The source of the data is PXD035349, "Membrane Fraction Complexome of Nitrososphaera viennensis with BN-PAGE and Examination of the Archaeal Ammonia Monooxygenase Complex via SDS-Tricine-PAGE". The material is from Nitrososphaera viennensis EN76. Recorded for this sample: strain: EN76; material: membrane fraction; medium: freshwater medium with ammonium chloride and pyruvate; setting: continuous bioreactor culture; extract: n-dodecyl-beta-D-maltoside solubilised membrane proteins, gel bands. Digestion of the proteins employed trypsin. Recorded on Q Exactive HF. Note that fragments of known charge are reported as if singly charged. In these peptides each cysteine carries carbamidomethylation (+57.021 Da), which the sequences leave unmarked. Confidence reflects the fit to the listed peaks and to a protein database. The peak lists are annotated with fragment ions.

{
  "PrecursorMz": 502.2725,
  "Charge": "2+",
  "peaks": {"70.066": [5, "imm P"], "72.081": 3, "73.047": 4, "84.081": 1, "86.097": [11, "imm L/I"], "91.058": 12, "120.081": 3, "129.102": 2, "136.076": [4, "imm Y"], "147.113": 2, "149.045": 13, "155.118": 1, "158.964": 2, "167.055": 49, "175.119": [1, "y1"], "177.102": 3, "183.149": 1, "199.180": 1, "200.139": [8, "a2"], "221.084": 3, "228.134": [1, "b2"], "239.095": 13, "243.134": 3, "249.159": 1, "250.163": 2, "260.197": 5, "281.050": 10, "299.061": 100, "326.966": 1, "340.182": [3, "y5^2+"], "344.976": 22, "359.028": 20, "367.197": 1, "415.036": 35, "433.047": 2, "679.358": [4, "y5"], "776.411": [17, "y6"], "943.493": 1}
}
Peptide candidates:
1. NIPPIYMR - high
Elemental formula: C46H74N12O11S
Calculated mass: 1002.5321 Da
Precursor mass error: -1.6 ppm
Explained intensity: 14%
Cleavages seen: 3 of 7
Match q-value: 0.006
Precursor neutral mass: 1002.530 Da
Order not fixed by the main ion series: N1-I2, P4-M7